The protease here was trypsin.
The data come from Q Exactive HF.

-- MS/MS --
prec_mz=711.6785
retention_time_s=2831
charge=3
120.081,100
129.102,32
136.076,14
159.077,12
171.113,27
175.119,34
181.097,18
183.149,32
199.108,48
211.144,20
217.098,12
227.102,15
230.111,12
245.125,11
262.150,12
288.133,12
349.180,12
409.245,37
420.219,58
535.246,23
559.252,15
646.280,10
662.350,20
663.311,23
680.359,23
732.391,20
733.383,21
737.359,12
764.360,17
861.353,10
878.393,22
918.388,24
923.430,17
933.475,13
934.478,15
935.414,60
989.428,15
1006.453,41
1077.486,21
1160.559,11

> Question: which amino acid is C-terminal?
It is arginine (R).

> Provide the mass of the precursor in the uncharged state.
Subtract 1.00728 from the m/z and multiply the result by 3: 2132.014 Da.

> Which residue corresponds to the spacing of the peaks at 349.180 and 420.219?
Measured gap 71.039 versus residue mass 71.037: a match to alanine (A).

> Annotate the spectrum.
m/z 175.12: y1
m/z 262.15: y2
m/z 349.18: y3
m/z 420.22: y4
m/z 535.25: y5
m/z 663.31: y6
m/z 764.36: y7
m/z 878.39: y8
m/z 935.41: y9
m/z 1006.45: y10
m/z 1077.49: y11
m/z 199.11: b2
m/z 409.25: b4
m/z 680.36: b7
m/z 245.13: y2-NH3
m/z 646.28: y6-NH3
m/z 918.39: y9-NH3
m/z 989.43: y10-NH3
m/z 181.10: b2-H2O
m/z 662.35: b7-H2O
m/z 171.11: a2
m/z 159.08: internal-AS
m/z 183.15: internal-PL-CO
m/z 211.14: internal-PL
m/z 230.11: internal-TQ
m/z 120.08: immonium F

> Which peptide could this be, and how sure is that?
PTPLPSSFASAAAGNTQDASSR
Probability correct: 0.99
Other contenders: none

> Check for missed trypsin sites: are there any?
No, none.

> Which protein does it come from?
GYF domain-containing protein (CNMCM8927_009487, A0AAN5YLG3, Aspergillus lentulus), residues 2 to 23 (not unique: other genes encoding it, 3).

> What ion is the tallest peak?
The ion immonium F accounts for m/z 120.081: the immonium ion of phenylalanine.

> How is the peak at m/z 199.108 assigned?
The annotation at m/z 199.108 is b2, which stands for the first 2 residues (PT), charge 1+.